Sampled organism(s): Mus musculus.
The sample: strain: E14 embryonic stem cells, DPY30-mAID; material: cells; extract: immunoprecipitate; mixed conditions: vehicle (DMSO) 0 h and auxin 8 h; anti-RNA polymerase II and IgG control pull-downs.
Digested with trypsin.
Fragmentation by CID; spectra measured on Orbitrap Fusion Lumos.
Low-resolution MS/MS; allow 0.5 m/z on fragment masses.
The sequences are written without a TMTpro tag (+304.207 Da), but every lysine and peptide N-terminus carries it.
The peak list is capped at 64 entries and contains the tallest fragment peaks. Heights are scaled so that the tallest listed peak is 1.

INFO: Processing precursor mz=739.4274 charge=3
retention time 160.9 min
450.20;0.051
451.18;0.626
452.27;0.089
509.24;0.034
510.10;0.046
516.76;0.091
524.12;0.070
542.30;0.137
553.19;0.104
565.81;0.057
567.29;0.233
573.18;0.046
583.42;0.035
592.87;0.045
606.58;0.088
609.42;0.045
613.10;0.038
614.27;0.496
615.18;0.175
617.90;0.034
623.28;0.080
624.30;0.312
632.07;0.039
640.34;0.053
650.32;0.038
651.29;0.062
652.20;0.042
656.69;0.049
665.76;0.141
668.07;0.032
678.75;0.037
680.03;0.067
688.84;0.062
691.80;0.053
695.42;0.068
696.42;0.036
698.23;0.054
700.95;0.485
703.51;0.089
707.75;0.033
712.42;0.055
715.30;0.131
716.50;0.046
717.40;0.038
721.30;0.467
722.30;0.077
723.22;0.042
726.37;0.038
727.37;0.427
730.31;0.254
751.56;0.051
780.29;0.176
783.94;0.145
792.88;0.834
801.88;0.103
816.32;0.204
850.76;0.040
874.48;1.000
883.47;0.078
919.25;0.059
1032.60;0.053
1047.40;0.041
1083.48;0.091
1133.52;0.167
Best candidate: VIDASELTPAVTTYK, confident
Modified residues: only the fixed ones
Chemical formula: C88[13C]14H168N18[15N]4O31
Calculated monoisotopic mass: 2215.2597 Da
Mass error: +0.3 ppm
Matched intensity: 58%
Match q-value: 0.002
Neutral mass: 2215.260 Da
Cleavage: one end was not made by the enzyme
Fragment annotation: [(451.18, "y1"), (614.27, "y2"), (715.30, "y3"), (816.32, "y4"), (1083.48, "y7"), (542.30, "y7++"), (592.87, "y8++"), (792.88, "y12++"), (1032.60, "b7"), (516.76, "b7++"), (1133.52, "b8"), (567.29, "b8++"), (651.29, "b10++"), (700.95, "b11++"), (801.88, "b13++"), (883.47, "b14++"), (783.94, "y12-H2O++"), (874.48, "b14-H2O++"), (452.27, "y1 isotope"), (615.18, "y2 isotope")]